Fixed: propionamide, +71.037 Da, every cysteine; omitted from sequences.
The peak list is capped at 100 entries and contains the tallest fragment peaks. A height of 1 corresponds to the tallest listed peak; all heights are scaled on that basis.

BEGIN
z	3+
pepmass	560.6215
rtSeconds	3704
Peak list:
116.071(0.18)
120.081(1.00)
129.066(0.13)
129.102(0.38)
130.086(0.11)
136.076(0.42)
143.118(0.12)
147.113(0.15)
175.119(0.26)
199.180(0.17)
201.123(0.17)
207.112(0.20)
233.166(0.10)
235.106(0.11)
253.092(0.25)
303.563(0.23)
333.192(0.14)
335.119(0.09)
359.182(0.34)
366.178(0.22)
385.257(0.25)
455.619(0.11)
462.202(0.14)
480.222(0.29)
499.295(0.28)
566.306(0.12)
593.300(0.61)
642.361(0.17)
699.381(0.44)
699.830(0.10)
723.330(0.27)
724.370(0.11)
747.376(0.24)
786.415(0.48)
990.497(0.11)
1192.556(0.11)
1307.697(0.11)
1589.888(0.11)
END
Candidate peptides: {"DHINLPGFSGE[Methyl]NPLR": 0.90}
Chemical formula: C74H114N22O23
Calculated monoisotopic mass: 1678.8427 Da
Precursor mass error: -0.0 ppm
Explained intensity: 57%
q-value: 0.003
Order taken from the database: D1-H2, P13-L14
Fragment ions: {"175.119": "y1", "385.257": "y3", "499.295": "y4", "642.361": "y5", "699.381": "y6", "786.415": "y7", "990.497": "y9", "253.092": "b2", "366.178": "b3", "480.222": "b4", "593.300": "b5", "747.376": "b7", "462.202": "b4-H2O", "207.112": "int(FS-CO)", "235.106": "int(FS)", "120.081": "F immonium"}

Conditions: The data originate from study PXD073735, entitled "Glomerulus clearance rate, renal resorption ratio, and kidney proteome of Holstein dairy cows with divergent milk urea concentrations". Organism of origin: Bos taurus. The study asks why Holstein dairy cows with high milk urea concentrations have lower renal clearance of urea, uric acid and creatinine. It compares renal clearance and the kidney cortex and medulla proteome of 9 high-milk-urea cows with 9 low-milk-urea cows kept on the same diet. Sample details: strain: German Holstein; material: kidney cortex and medulla; medium: total mixed ration, 15% crude protein. Protease for the digest: trypsin. The instrument was Q Exactive HF.